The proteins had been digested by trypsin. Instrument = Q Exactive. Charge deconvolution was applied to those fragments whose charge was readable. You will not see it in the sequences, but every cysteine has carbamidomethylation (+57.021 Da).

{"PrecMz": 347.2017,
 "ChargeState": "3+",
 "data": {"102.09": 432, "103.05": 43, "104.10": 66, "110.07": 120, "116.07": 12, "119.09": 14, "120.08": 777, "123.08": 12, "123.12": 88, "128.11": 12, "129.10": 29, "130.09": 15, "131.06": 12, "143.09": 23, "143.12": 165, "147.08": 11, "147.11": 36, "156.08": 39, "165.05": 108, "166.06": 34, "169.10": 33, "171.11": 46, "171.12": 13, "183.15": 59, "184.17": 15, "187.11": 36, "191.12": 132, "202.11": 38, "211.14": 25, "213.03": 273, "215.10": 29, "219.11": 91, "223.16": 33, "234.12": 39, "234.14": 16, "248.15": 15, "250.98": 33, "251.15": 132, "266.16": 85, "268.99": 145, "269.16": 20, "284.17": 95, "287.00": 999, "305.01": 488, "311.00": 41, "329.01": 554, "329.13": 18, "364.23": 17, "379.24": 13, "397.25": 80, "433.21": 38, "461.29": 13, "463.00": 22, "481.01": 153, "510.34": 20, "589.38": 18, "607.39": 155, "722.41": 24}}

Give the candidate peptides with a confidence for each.
#1 FAVDPILHK [very strong, 99%]

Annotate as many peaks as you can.
110.07: immonium H; 120.08: immonium F; 129.10: y1-H2O; 130.09: y1-NH3; 147.11: y1; 191.12: a2; 219.11: b2; 266.16: y2-H2O; 284.17: y2; 364.23: int(ILH); 379.24: y3-H2O; 397.25: y3; 433.21: b4; 510.34: y4; 607.39: y5; 722.41: y6